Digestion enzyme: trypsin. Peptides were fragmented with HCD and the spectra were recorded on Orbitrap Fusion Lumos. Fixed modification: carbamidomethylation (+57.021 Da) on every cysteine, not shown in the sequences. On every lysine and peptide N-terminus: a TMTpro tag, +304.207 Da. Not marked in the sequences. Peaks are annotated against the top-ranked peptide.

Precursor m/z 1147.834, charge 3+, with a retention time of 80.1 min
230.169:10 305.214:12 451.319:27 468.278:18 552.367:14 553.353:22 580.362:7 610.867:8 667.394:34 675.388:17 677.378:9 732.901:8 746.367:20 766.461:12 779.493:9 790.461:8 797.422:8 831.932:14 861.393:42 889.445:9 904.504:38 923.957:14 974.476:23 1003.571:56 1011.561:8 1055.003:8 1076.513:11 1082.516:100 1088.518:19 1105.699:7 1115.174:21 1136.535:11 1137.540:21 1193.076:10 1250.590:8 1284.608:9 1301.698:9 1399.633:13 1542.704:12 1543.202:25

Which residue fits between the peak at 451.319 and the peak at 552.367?
The separation is 101.048, consistent with threonine (T) at residue mass 101.048.

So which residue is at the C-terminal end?
That is lysine (K).

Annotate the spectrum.
305.214 [whole tag], 451.319 [y1], 468.278 [b1], 552.367 [y2], 553.353 [y7^2+], 610.867 [y8^2+], 675.388 [y9^2+], 732.901 [y10^2+], 746.367 [b3], 779.493 [y4], 797.422 [y11^2+], 831.932 [y12-H3PO4^2+], 861.393 [b4], 889.445 [y13-H3PO4^2+], 974.476 [b5], 1105.699 [y7], 1115.174 [prec-H3PO4^3+], 1137.540 [b6], 1284.608 [b7], 1399.633 [b8]

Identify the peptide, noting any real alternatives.
1) YYDDIYFDS(+79.97)DS(+79.97)EDEDRAVQVTK	99%